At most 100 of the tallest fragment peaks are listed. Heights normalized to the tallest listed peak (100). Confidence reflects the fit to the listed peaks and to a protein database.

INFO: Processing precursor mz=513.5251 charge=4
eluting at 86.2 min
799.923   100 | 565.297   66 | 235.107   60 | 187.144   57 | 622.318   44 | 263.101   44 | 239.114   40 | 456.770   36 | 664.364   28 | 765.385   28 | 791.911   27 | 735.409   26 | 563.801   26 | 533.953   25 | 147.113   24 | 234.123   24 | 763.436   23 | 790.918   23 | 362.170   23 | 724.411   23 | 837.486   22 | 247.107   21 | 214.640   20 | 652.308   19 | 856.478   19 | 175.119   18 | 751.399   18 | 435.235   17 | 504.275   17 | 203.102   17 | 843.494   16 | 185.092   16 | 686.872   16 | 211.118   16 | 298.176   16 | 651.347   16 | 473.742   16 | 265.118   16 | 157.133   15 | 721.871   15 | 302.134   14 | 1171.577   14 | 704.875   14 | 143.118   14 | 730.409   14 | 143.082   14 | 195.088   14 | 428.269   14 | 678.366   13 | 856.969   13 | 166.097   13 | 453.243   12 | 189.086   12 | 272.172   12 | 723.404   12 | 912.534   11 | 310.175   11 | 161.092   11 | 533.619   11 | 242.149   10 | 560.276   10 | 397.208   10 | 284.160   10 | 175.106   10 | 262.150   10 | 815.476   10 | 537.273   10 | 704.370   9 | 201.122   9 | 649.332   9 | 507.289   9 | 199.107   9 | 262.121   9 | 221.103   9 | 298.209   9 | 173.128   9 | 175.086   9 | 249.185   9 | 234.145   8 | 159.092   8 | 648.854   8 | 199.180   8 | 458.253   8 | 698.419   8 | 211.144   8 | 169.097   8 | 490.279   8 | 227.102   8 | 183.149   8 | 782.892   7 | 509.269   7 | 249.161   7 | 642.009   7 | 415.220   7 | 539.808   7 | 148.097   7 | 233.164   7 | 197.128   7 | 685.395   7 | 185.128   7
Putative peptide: HTTLPENYVRPISDRPR
Est. probability: 99%
Elemental formula: C89H143N29O27; Intensity explained: 24%; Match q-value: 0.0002
Marked peaks: [(175.119, "y1"), (272.172, "y2"), (428.269, "y3"), (214.640, "y3++"), (686.872, "y11++"), (458.253, "y11+++"), (751.399, "y12++"), (799.923, "y13++"), (533.619, "y13+++"), (856.478, "y14++"), (239.114, "b2"), (453.243, "b4"), (490.279, "y8-NH3++"), (539.808, "y9-NH3++"), (678.366, "y11-NH3++"), (790.918, "y13-H2O++"), (221.103, "b2-H2O"), (435.235, "b4-H2O"), (211.118, "a2"), (509.269, "parent-NH3++++"), (298.176, "internal-PIS")]

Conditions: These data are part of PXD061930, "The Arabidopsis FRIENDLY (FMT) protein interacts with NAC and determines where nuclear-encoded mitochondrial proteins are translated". Source organism: Arabidopsis thaliana. Sample details: material: seedlings; time: 8 days growth, 6 h biotin labelling; medium: liquid medium; extract: streptavidin-purified biotinylated proteins, on-bead trypsin digest. The enzyme used for digestion was trypsin. Measured on Q Exactive Plus.